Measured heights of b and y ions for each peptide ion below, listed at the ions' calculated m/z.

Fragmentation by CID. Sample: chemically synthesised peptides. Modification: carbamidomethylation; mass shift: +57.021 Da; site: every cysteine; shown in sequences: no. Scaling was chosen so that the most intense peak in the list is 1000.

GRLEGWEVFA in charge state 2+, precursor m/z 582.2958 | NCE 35
(237.1234) 220 y2+; (336.1918) 40 y3+; (456.2565) 20 b4+; (464.2378) 170 b8++; (465.2344) 70 y4+; (537.7720) 1000 b9++; (699.3573) 100 b6+; (828.3999) 70 b7+;
(927.4683) 490 b8+

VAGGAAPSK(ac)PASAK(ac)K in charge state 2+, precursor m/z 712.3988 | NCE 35
(317.2183) 20 y2+; (356.1928) 60 b5+; (388.2554) 20 y3+; (427.2299) 250 b6+; (475.2875) 40 y4+; (499.2875) 90 y9++; (524.2827) 20 b7+; (534.8060) 90 y10++;
(570.3246) 10 y11++; (598.8353) 40 y12++; (611.3148) 30 b8+; (627.3461) 110 y13++; (639.3461) 30 b14++; (643.3774) 290 y6+; (662.8646) 40 y14++; (781.4203) 180 b9+;
(813.4829) 30 y7+; (900.5149) 20 y8+; (949.5101) 30 b11+; (997.5677) 1000 y9+; (1036.5422) 20 b12+; (1068.6047) 160 y10+; (1107.5793) 20 b13+; (1139.6418) 20 y11+;
(1277.6848) 50 b14+

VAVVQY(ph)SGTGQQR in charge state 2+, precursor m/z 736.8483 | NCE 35
(270.1812) 170 b3+; (303.1775) 100 y2+; (369.2496) 150 b4+; (431.2361) 90 y3+; (488.2576) 340 y4+; (497.3082) 130 b5+; (552.7271) 180 y9++; (589.3052) 160 y5+;
(602.2614) 1000 y10++; (646.3267) 370 y6+; (651.7955) 350 y11++; (687.3141) 20 y12++; (733.3588) 30 y7+; (827.3699) 150 b7+; (884.3914) 90 b8+; (976.3884) 830 y8+;
(985.4390) 140 b9+; (1042.4604) 60 b10+; (1104.4470) 390 y9+; (1170.5190) 140 b11+; (1203.5154) 300 y10+; (1298.5776) 80 b12+; (1302.5839) 20 y11+

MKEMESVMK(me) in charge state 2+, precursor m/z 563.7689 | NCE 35
(260.1427) 130 b2+; (292.1689) 20 y2+; (389.1853) 140 b3+; (391.2374) 20 y3+; (478.2694) 120 y4+; (498.2487) 230 y8++; (520.2258) 50 b4+; (607.3120) 100 y5+;
(649.2684) 40 b5+; (736.3004) 20 b6+; (738.3525) 290 y6+; (835.3688) 20 b7+; (867.3951) 1000 y7+; (966.4093) 30 b8+; (995.4900) 70 y8+

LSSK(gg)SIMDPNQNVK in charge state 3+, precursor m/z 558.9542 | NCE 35
(201.1234) 150 b2+; (244.6450) 10 y4++; (246.1812) 20 y2+; (350.1928) 1000 y6++; (360.2242) 60 y3+; (365.7083) 50 b6++; (407.7063) 580 y7++; (431.2286) 160 b7++;
(473.2266) 450 y8++; (488.2827) 20 y4+; (488.7420) 680 b8++; (529.7686) 50 y9++; (530.2933) 160 b4+; (537.2684) 40 b9++; (573.2846) 50 y10++; (594.2899) 20 b10++;
(602.3256) 100 y5+; (617.3253) 60 b5+; (658.3192) 20 b11++; (694.3536) 70 y11++; (699.3784) 800 y6+; (715.3406) 80 b12++; (730.4094) 380 b6+; (737.8696) 630 y12++;
(764.8748) 80 b13++; (781.3856) 240 y13++; (814.4053) 470 y7+; (861.4499) 180 b7+; (945.4459) 130 y8+; (976.4768) 220 b8+

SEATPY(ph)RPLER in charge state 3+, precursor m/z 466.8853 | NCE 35
(175.1190) 10 y1+; (217.0819) 280 b2+; (257.6528) 20 y4++; (288.1190) 80 b3+; (389.1667) 300 b4+; (417.2456) 10 y3+; (443.1787) 130 b7++; (457.2182) 230 y6++;
(505.7446) 480 y7++; (556.2684) 460 y8++; (591.7870) 1000 y9++; (612.7684) 10 b10++; (656.3083) 30 y10++